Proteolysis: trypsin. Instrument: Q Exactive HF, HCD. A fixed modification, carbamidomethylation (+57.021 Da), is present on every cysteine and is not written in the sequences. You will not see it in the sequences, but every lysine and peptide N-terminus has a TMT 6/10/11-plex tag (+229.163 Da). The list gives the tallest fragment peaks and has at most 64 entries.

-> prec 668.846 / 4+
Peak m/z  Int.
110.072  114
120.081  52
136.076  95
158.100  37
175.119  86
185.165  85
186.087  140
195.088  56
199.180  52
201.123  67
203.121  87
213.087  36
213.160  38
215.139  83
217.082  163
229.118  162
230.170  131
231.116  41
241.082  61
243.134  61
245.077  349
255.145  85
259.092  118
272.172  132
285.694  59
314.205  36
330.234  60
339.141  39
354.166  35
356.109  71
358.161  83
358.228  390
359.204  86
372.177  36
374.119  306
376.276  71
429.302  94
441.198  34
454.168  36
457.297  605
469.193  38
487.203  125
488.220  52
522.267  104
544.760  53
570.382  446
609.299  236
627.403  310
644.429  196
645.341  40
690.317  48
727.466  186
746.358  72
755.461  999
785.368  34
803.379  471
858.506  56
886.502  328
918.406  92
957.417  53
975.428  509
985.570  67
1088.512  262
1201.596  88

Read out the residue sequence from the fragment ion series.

The precursor ion at m/z 668.846 carries charge 4+, so its neutral mass is 2671.355 Da.

y series, reading in from the C-terminus, initial value water plus a proton (19.018):
y1 175.119: +156.101 = R
y2 272.172: +97.053 = P
y3 359.204: +87.032 = S
y4 522.267: +163.063 = Y
y5 609.299: +87.032 = S
y6 746.358: +137.059 = H
y7 803.379: +57.021 = G
y8 918.406: +115.027 = D
y9 975.428: +57.022 = G
y10 1088.512: +113.084 = L/I
y11 1201.596: +113.084 = L/I
MH+ minus the last y ion: 1470.77 = an open gap

The b-ion series, read from the N-terminus, with a start of 1.007 (one proton):
b1 358.228: +357.221 = Q with the terminal +229.16
b2 457.297: +99.069 = V
b3 570.382: +113.085 = L/I
b4 627.403: +57.021 = G
b5 755.461: +128.058 = Q
b6 886.502: +131.041 = M
b7 985.570: +99.068 = V

b 985.570 plus y 1201.596 differs from the neutral mass plus two protons by 486.20 = an open gap

These steps get as far as QVLGQMV[gap 486.20]LLGDGHSYSPR, leaving the gaps open. Mass does not tell L from I, so L stands for either.

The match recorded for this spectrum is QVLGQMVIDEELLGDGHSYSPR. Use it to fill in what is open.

The gap of 486.20 is IDEE, calculated 486.196.
Calculated mass 2671.348 Da; observed 2671.355 Da.

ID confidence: confident
Ion assignments: [(110.072, "immonium H"), (136.076, "immonium Y"), (175.119, "y(1)"), (185.165, "internal VL-CO"), (186.087, "internal GQ"), (195.088, "internal GH"), (201.123, "internal ID-CO"), (203.121, "internal MV-CO"), (213.160, "internal VL"), (215.139, "internal EL-CO"), (217.082, "internal DE-CO"), (229.118, "internal ID"), (230.170, "intact tag"), (231.116, "internal MV"), (241.082, "internal EE-H2O"), (243.134, "internal EL"), (245.077, "internal DE"), (255.145, "y(2)-NH3"), (259.092, "internal EE"), (272.172, "y(2)"), (330.234, "a(1)"), (354.166, "internal EEL-H2O"), (356.109, "internal DEE-H2O"), (358.161, "internal IDE"), (358.228, "b(1)"), (359.204, "y(3)"), (372.177, "internal EEL"), (374.119, "internal DEE"), (429.302, "a(2)"), (457.297, "b(2)"), (487.203, "internal IDEE"), (488.220, "y(9)++"), (522.267, "y(4)"), (544.760, "y(10)++"), (570.382, "b(3)"), (609.299, "y(5)"), (627.403, "b(4)"), (727.466, "a(5)"), (746.358, "y(6)"), (755.461, "b(5)"), (785.368, "y(7)-H2O"), (803.379, "y(7)"), (858.506, "a(6)"), (886.502, "b(6)"), (918.406, "y(8)"), (957.417, "y(9)-H2O"), (975.428, "y(9)"), (985.570, "b(7)"), (1088.512, "y(10)"), (1201.596, "y(11)")]